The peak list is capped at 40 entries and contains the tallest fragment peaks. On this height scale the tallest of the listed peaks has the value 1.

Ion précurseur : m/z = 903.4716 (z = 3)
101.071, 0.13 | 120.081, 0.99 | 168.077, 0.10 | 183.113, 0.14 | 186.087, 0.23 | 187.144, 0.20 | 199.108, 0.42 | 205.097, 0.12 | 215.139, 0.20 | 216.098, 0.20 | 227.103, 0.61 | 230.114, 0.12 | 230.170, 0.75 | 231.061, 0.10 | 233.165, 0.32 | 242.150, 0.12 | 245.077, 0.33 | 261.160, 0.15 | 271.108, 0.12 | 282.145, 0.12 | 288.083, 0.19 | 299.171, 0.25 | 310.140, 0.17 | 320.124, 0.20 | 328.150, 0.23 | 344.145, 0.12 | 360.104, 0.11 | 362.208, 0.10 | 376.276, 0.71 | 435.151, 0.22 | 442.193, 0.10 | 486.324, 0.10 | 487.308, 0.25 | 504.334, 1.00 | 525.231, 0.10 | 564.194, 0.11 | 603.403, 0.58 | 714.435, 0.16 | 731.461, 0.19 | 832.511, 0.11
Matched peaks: y1+ +K(tmt) 376.276, y2+ +Q 504.334, y3+ +V 603.403, y4+ +Q 731.461, y5+ +T 832.511, b2+ +FG 205.097, b3+ +D 320.124, b4+ +D 435.151, b5+ +E 564.194, y2-H2O+ 486.324, y2-NH3+ 487.308, y4-NH3+ 714.435, int(QG) 186.087, int(TI-CO) 187.144, int(PE-CO) 199.108, int(TI) 215.139, int(TN) 216.098, int(PE) 227.103, int(TQ) 230.114, int(DD) 231.061, int(IF-CO) 233.165, int(IQ) 242.150, int(DE) 245.077, int(IF) 261.160, int(GDD) 288.083, int(IQG) 299.171, int(PET-H2O) 310.140, int(PET) 328.150, int(DEV) 344.145, int(DDE) 360.104, int(TIF) 362.208, int(PETN) 442.193, imm(Q) 101.071, imm(F) 120.081, tag ion 230.170
Interpretation: FGDDEVTIFIQGLPETNTQVQK(tmt) - 90%
Monoisotopic mass: 2707.3908 Da; Precursor error: +0.8 ppm; Explained intensity: 94%; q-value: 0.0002

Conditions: The sample comes from Drosophila melanogaster. The sample: material: whole embryos; time: 3-5 h after egg laying (post-MZT); extract: iPOND streptavidin pull-down of EdU-labelled nascent chromatin; multiplexed conditions: EdU pulse and thymidine chase replicates. Protease: trypsin. The technique used to fragment the peptides was HCD.